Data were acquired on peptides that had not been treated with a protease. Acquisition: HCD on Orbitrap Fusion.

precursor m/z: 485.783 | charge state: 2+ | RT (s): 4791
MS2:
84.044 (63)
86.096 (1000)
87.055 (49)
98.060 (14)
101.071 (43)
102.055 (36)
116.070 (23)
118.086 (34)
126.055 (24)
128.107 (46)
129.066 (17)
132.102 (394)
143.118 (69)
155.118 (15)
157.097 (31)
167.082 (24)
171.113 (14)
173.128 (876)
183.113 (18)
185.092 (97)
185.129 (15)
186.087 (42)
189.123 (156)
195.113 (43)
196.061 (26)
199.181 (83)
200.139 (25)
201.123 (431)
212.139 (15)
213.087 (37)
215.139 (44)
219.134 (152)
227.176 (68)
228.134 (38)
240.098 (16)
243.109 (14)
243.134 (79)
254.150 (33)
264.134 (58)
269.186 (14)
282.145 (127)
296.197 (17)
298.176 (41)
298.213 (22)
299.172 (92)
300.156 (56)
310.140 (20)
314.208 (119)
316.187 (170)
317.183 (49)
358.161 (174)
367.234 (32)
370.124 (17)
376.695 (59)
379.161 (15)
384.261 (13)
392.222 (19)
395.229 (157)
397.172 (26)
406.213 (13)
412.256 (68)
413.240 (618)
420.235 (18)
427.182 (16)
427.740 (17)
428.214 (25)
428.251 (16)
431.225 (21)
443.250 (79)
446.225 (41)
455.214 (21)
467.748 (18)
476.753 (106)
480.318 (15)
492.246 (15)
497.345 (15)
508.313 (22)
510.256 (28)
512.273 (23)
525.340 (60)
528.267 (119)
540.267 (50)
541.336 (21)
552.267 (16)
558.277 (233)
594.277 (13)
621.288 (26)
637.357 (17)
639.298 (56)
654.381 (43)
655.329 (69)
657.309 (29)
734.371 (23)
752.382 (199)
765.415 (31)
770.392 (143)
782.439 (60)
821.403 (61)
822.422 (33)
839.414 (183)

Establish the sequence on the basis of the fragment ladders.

Converting the precursor at m/z 485.783 (2+) to neutral mass gives 969.551 Da.

y series from the C-terminal end, starting value H2O + H+ (19.018):
y1 132.102: +113.084 = L/I
y2 189.123: +57.021 = G
y3 317.183: +128.060 = Q
y4 446.225: +129.042 = E
Spacing between the final y ion and MH+: 524.33 = an unresolved gap

b series, N-terminal residue first, counted from a proton (1.007):
b2 227.176: +226.169 = perhaps L/I + L/I
b3 298.213: +71.037 = A
b4 412.256: +114.043 = N
b5 525.340: +113.084 = L/I
b6 654.381: +129.041 = E
b7 782.439: +128.058 = Q
Step from the last b ion to MH+ less water: 170.11 = a gap, perhaps A + V, or G + L/I

What the steps support is (226.169 Da)ANLEQGL; they leave the rest open. L is written for L/I.

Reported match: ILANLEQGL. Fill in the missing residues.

- IL: calculated 226.168, observed 226.169
Its calculated mass is 969.549 Da, and the precursor gives 969.551.

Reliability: confident, 99%
Fragment assignments:
84.044  imm. E-H2O
86.096  imm. L/I
87.055  imm. N
101.071  imm. Q
102.055  imm. E
132.102  y1
171.113  y2-H2O
189.123  y2
199.181  a2
227.176  b2
298.213  b3
299.172  y3-H2O
300.156  y3-NH3
317.183  y3
384.261  a4
395.229  b4-NH3
412.256  b4
428.214  y4-H2O
446.225  y4
497.345  a5
508.313  b5-NH3
525.340  b5
637.357  b6-NH3
654.381  b6
765.415  b7-NH3
782.439  b7
Probable co-eluting peptide: SILEDPPSI (2+), giving b2 201.123, y2 219.134, b3 314.208, y3 316.187, y4 413.240, b4 443.250, y5 528.267, b5 558.277, b6 655.329, y6 657.309, b7 752.382, y7 770.392, b8 839.414